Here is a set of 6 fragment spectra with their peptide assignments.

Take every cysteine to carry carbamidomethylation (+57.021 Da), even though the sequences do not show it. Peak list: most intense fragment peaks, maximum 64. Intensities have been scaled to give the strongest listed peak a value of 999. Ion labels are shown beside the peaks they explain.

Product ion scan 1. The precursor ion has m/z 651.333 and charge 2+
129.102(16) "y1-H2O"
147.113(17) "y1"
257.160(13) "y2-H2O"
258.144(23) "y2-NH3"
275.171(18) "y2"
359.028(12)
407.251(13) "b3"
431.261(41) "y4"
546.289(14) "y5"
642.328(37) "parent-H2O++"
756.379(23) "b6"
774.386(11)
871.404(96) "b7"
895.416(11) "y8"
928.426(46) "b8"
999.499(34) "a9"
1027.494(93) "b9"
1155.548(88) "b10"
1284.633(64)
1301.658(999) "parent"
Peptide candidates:
- RLHYGEN(+0.98)GVQK (prob. 99%)

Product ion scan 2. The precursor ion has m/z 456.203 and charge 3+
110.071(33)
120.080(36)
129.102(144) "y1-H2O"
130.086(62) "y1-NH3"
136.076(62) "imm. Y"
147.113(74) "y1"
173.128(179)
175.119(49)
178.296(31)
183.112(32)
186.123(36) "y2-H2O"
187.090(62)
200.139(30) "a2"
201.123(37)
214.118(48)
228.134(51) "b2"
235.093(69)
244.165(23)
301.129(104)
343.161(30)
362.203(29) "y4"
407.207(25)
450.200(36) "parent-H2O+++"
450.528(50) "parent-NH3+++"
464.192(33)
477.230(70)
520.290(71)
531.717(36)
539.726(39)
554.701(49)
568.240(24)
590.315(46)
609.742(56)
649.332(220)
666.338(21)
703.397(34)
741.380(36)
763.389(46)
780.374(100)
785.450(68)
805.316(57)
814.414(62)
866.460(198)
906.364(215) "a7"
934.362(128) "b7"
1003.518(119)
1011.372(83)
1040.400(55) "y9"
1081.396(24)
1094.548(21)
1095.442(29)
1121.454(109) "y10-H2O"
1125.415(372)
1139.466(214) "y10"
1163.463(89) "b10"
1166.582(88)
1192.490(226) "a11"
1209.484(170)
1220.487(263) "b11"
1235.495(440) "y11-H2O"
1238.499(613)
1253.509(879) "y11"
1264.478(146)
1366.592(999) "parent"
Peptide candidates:
- INVYYNEATGGK and a calcium ion in place of two protons (+37.947 Da), position not fixed by the fragments (prob. 90%)

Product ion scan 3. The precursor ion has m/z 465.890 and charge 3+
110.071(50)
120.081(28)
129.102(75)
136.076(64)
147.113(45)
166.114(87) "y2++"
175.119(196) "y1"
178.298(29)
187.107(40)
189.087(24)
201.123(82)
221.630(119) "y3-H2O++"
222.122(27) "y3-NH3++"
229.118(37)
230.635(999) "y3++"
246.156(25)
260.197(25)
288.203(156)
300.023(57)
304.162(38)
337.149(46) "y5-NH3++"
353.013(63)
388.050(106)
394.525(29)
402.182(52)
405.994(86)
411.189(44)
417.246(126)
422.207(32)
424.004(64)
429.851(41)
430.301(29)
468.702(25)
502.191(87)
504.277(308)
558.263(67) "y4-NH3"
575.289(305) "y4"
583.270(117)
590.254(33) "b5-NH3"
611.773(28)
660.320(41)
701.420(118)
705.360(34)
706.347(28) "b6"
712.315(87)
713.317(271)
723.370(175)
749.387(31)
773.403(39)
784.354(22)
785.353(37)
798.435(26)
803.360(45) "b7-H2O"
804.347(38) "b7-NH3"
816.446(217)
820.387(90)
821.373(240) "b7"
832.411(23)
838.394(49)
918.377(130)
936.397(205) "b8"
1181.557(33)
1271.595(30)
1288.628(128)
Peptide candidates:
- DVLLQVDDERR, carrying a calcium ion in place of two protons (+37.947 Da) at an undetermined site (prob. 85%)

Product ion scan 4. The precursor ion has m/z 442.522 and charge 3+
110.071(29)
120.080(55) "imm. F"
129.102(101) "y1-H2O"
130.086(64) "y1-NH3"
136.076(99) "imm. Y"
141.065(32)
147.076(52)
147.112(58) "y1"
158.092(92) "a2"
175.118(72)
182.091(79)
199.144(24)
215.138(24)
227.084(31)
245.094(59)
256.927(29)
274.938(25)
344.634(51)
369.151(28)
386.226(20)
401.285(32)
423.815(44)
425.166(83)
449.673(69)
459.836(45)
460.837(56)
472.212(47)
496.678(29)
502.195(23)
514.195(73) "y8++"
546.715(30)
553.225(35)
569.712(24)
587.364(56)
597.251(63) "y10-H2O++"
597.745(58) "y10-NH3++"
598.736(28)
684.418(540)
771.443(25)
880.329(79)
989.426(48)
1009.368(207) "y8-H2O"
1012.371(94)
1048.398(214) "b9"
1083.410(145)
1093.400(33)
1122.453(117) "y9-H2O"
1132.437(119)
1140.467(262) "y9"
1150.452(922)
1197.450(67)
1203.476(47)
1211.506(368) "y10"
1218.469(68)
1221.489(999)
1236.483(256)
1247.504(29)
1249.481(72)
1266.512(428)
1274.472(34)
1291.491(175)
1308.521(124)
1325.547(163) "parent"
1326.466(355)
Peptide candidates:
- NALESYAFNMK with a calcium ion in place of two protons (+37.947 Da) (unlocalised) (prob. 90%)

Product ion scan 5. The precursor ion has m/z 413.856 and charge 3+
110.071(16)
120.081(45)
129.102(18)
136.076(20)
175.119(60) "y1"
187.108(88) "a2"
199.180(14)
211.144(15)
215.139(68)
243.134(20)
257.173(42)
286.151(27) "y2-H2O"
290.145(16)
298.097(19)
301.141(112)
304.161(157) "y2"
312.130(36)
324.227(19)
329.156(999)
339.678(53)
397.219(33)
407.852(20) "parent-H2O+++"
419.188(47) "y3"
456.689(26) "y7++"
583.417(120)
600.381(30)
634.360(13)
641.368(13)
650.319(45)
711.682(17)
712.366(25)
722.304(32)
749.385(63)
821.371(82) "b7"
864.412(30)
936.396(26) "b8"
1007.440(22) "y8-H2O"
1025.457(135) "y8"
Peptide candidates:
- DVLLQVDDER and a calcium ion in place of two protons (+37.947 Da), position not fixed by the fragments (prob. 90%)

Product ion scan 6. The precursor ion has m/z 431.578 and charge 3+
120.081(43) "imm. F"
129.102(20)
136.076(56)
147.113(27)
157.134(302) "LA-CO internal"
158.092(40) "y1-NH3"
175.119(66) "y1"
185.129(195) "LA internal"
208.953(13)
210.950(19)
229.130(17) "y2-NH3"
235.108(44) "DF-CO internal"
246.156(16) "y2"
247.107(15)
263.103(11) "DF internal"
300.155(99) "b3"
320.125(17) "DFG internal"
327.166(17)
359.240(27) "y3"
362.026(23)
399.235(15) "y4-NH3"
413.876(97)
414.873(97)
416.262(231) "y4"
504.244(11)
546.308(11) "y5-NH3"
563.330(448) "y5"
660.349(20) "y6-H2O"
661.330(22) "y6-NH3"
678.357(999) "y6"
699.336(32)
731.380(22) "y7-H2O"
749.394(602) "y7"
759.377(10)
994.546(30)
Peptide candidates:
- GELKLADFGLAR picked at isotope +3 (prob. 90%)

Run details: The sample derives from Homo sapiens. Affinity purification-mass spectrometry of Twin-Strep-tagged PD-1 expressed in Jurkat T cells to define the PD-1 interactome after contact with Raji B cells, with or without PD-L1 and the superantigen SEE. Cells were lysed before or 2 and 5 min after contact, with untagged PD-1 Jurkat cells as specificity controls, in three biological replicates. The runs here are peak lists from data-dependent runs used for spectral library building. The peptides come from proteins digested with trypsin. Data were collected on Orbitrap Fusion Lumos. Fragment peaks have been charge-reduced to 1+ wherever their charge could be determined.